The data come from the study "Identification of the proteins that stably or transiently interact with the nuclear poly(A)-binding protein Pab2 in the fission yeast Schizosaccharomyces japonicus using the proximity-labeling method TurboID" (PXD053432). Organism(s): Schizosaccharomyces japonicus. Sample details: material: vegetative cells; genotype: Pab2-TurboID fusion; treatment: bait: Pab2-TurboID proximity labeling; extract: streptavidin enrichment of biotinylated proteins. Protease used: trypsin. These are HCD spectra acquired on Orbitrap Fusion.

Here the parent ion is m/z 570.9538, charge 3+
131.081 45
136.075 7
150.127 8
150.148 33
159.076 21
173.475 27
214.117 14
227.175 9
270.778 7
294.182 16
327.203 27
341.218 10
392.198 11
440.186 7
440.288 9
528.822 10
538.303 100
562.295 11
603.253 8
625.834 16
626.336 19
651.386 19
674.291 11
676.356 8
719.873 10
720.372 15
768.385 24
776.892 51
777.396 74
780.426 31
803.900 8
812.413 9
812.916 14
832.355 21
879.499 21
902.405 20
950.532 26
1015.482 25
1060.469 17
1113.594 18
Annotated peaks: 538.303 [y4], 777.396 [y13(2+) iso1], 776.892 [y13(2+)], 131.081 [a2], 780.426 [y6], 950.532 [y8], 768.385 [y13-NH3(2+)], 159.076 [b2], 879.499 [y7], 832.355 [b8], 651.386 [y5], 626.336 [y10(2+) iso1], 1113.594 [y9], 1060.469 [b10], 294.182 [y2], 625.834 [y10(2+)], 720.372 [y12(2+) iso1], 812.916 [y14(2+) iso1], 392.198 [int(PFF)], 719.873 [y12(2+)], 812.413 [y14(2+)], 803.900 [y14-NH3(2+)], 676.356 [y11(2+)], 440.186 [int(NSTH)], 136.075 [immonium Y]
Call: SANSTHYAVEIPFFK
P(correct): 99%
Modified residues: none
Formula: C80H115N19O23
Monoisotopic mass: 1709.8413 Da
Error: -1.0 ppm
Backbone bonds with an ion: 12 of 14
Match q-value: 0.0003
Protein's organism: Schizosaccharomyces japonicus
Stretches of unproven order: P12-F13, F14-K15